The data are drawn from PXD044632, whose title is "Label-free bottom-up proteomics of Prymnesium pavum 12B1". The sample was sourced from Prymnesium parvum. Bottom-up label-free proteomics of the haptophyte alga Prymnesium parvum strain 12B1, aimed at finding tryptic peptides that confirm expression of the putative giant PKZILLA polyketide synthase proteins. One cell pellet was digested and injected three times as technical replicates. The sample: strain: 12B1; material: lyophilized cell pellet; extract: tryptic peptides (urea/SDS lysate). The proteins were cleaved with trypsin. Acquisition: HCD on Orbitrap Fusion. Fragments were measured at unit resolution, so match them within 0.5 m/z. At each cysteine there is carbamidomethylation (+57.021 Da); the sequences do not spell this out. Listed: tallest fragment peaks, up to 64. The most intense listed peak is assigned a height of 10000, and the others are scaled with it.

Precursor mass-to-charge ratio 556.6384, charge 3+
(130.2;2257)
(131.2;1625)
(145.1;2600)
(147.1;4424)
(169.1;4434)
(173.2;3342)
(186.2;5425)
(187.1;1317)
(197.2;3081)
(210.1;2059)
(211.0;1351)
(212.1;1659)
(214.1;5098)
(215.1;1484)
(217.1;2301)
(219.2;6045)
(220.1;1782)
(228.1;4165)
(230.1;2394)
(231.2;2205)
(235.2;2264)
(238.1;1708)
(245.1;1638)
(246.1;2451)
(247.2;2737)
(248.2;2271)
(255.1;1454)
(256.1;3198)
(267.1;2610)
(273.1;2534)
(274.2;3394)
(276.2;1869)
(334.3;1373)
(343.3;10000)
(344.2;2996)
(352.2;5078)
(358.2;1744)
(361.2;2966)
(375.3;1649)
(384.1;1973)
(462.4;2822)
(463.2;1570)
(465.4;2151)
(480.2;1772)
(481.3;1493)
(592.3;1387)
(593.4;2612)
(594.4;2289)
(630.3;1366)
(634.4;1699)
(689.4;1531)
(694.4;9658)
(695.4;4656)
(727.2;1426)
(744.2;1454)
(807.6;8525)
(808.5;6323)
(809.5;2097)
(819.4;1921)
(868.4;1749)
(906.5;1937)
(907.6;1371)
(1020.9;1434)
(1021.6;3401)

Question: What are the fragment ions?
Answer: y1 +K 147.1 | y3 +PV 343.3 | y4 +H 480.2 | y5 +L 593.4 | y6 +T 694.4 | y7 +L 807.6 | y8 +V 906.5 | b2 +DG 173.2 | b3 +T 274.2 | b3-18 256.1 | b4-18 384.1 | b6-18 630.3 | a2 145.1 | y2 or a3 246.1 | y6 isotope 695.4 | y8 isotope 907.6

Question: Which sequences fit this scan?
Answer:
1. DGTQFVNVLTLHPVK 0.99

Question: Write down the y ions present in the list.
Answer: y1, y3, y4, y5, y6, y7 and y8.